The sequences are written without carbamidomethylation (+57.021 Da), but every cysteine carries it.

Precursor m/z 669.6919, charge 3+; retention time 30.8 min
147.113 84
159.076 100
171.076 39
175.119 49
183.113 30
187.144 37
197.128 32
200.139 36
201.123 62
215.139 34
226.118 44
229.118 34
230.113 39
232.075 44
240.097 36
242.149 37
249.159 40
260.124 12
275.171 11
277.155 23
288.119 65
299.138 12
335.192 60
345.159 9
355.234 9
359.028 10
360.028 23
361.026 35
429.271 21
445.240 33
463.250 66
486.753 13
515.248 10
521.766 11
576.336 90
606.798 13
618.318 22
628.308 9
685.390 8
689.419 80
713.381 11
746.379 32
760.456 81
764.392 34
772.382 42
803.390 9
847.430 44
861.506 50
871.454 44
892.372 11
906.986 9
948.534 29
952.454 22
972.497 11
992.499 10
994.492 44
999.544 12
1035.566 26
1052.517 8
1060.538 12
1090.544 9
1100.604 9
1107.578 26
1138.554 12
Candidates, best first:
#1 SAELNKEVTSSTALIQTSK (prob. 99%)
Elemental formula: C84H147N23O33
Mass error: +0.4 ppm
Matched intensity: 57%
From protein: IF rod domain-containing protein (KRT13, A0A3Q1LJB2)
Observed mass: 2006.054 Da
Order taken from the database: S1-A2, L4-N5, K6-E7, T17-S18
Peak labels: 147.113 [y_1], 335.192 [y_3], 463.250 [y_4], 576.336 [y_5], 689.419 [y_6], 760.456 [y_7], 861.506 [y_8], 948.534 [y_9], 1035.566 [y_10], 159.076 [b_2], 288.119 [b_3], 515.248 [b_5], 772.382 [b_7], 871.454 [b_8], 972.497 [b_9], 486.753 [b_9^2], 445.240 [y_4-18], 764.392 [b_15-17^2], 260.124 [a_3], 183.113 [internal VT-18], 201.123 [internal VT], 229.118 [internal EV], 230.113 [internal QT], 242.149 [internal IQ], 355.234 [internal LIQ]

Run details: The digest was prepared with trypsin. For these measurements the instrument was Q Exactive HF.